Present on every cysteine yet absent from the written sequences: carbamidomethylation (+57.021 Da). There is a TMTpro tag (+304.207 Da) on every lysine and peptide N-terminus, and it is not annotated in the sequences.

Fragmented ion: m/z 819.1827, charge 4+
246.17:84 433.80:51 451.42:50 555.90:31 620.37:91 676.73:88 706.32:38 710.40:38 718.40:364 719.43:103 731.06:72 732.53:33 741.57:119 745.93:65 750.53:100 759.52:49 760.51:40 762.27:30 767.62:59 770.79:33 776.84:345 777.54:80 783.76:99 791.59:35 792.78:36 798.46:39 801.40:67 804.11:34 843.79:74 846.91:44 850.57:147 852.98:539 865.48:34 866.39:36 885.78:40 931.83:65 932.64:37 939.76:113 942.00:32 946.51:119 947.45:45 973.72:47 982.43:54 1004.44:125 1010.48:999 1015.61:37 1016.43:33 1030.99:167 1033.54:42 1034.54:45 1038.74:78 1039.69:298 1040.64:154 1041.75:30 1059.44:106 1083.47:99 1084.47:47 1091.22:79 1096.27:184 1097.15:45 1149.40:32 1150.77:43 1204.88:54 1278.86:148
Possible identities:
1. KEPFELEAFYTNLHEVPYPDAR | confident, 99%
Modified residues: only the fixed ones
Mass error: +0.4 ppm
Explained intensity: 64%
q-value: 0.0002
Organism: Homo sapiens
Ions assigned: {"y_2": 246.17, "b_2²⁺": 433.80, "b_4²⁺": 555.90, "b_5²⁺": 620.37, "y_12²⁺": 706.32, "y_6": 718.40, "y_6 M+1": 719.43, "b_7²⁺": 741.57, "b_14³⁺ or b_8²⁺": 776.84, "b_9²⁺": 850.57, "b_16³⁺": 852.98, "b_18³⁺": 939.76, "y_8": 946.51, "y_8 M+1": 947.45, "b_20³⁺": 1010.48, "b_12-H2O²⁺ or b_12-NH3²⁺": 1030.99, "b_12²⁺": 1039.69, "y_9": 1083.47, "y_9 M+1": 1084.47, "b_13²⁺": 1096.27, "y_20²⁺": 1204.88, "b_16²⁺": 1278.86}

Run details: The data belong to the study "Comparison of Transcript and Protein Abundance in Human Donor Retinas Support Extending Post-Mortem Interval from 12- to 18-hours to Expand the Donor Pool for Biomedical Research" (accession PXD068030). The sample under study is from Homo sapiens. Sample details: material: retina (macular punch inferior to fovea); mixed in multiplex: post-mortem interval 12 h and 18 h, 7 donors; fraction: high pH fraction 29% acetonitrile. Enzymatic digestion was performed using trypsin. The instrument was Orbitrap Eclipse, and the fragmentation method was CID. MS2 resolution: low (0.5 m/z tolerance).